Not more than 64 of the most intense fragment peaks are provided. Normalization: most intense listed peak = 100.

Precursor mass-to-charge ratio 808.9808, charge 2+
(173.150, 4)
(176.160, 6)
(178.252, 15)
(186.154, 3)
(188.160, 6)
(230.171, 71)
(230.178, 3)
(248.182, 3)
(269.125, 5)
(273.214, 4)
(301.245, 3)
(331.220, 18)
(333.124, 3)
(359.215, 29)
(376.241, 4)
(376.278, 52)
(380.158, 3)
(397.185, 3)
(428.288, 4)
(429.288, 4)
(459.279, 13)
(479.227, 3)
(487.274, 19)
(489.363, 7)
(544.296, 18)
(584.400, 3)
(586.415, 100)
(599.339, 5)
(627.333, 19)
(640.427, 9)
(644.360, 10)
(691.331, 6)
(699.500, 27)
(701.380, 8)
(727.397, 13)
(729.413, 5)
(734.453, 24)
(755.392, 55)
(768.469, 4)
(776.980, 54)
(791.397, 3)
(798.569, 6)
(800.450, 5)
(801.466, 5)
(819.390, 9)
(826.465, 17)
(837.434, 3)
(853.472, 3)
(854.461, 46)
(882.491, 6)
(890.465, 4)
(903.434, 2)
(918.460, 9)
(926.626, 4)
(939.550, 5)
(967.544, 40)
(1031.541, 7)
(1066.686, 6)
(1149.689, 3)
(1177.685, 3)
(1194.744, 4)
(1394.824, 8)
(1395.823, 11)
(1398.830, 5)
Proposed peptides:
1) (+229.16)-EQGM(+15.99)QVLPIK(+229.16) [99%]
PTMs: a TMT 6/10/11-plex tag on the N-terminus, oxidation on M4 and a TMT 6/10/11-plex tag on K10
Molecular formula: C66[13C]8H127N15[15N]2O20S
Calculated monoisotopic mass: 1615.9373 Da
Precursor error: +6.0 ppm
Backbone bonds with an ion: 9 of 9
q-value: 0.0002
Precursor neutral mass: 1615.947 Da
Order not shown by the fragments: none
Marked peaks:
| m/z | ion |
|---|---|
| 586.415 | y_3 |
| 230.171 | whole tag |
| 755.392 | b_5-CH4SO |
| 776.980 | parent-CH4SO++ |
| 376.278 | y_1 |
| 854.461 | b_6-CH4SO |
| 967.544 | b_7-CH4SO |
| 359.215 | b_1 |
| 699.500 | y_4 |
| 627.333 | b_4-CH4SO |
| 487.274 | b_2 |
| 544.296 | b_3 |
| 331.220 | a_1 |
| 459.279 | a_2 |
| 918.460 | b_6 |
| 819.390 | b_5 |
| 489.363 | y_2 |
| 1031.541 | b_7 |
| 691.331 | b_4 |
| 798.569 | y_5 |
| 1066.686 | y_8-CH4SO |
| 1194.744 | y_9-CH4SO |
| 926.626 | y_6 |
| 890.465 | a_6 |
| 333.124 | internal QGM(+15.99) |
| 1177.685 | b_9-CH4SO |
| 791.397 | a_5 |

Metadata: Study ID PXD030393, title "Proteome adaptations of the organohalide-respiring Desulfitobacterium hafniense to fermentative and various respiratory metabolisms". The sample was obtained from Desulfitobacterium hafniense DCB-2. Proteins were digested with trypsin. Spectra were acquired by HCD fragmentation; the instrument was Orbitrap Fusion Lumos.